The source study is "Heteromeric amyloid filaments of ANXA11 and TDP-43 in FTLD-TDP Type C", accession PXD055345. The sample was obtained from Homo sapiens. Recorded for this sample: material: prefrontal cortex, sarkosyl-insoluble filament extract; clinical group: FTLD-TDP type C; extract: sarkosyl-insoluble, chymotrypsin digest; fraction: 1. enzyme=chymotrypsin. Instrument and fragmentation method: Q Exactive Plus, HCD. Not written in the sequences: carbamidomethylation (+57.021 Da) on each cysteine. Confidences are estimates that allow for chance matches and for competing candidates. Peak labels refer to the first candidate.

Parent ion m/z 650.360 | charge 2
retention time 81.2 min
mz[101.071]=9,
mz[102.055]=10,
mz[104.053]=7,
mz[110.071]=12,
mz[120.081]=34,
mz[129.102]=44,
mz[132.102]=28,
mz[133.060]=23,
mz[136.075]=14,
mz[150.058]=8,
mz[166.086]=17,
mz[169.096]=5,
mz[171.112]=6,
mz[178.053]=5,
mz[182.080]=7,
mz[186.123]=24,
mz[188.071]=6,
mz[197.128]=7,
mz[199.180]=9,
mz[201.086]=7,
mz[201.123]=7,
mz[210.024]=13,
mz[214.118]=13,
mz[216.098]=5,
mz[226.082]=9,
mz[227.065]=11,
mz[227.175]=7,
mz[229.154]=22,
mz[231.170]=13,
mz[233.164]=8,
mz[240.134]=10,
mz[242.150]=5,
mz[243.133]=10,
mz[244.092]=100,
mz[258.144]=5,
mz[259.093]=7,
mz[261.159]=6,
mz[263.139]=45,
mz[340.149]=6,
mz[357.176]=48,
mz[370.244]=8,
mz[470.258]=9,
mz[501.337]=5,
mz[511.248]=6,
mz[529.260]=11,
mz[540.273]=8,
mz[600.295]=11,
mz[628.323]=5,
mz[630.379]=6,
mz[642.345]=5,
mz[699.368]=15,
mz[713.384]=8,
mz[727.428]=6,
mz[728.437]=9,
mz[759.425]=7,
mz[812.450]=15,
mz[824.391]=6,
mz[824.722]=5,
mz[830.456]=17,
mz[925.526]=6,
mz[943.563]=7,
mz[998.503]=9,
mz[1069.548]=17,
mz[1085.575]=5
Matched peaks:
y1: 132.102
y2: 231.170
y5: 501.337
y6: 630.379
y7: 759.425
y8: 830.456
b2: 244.092
b3: 357.176
b4: 470.258
b9: 998.503
b10: 1069.548
y8-H2O: 812.450
y9-H2O: 925.526
b2-H2O: 226.082
b2-NH3: 227.065
b3-NH3: 340.149
a2: 216.098
int. AAV: 242.150
int. KAAV: 370.244
imm. Q: 101.071
imm. E: 102.055
Match: DQLLAEEKAAVL (very strong, 99%)
Mods: none | Molecular formula: C57H98N14O20 | Monoisotopic mass: 1298.7082 Da | Protein match: Myosin-14 (MYH14, Q7Z406) | Position in protein: 1471-1482 | Observed mass: 1298.705 Da | Residues the ladder does not order: D1-Q2, K8-A9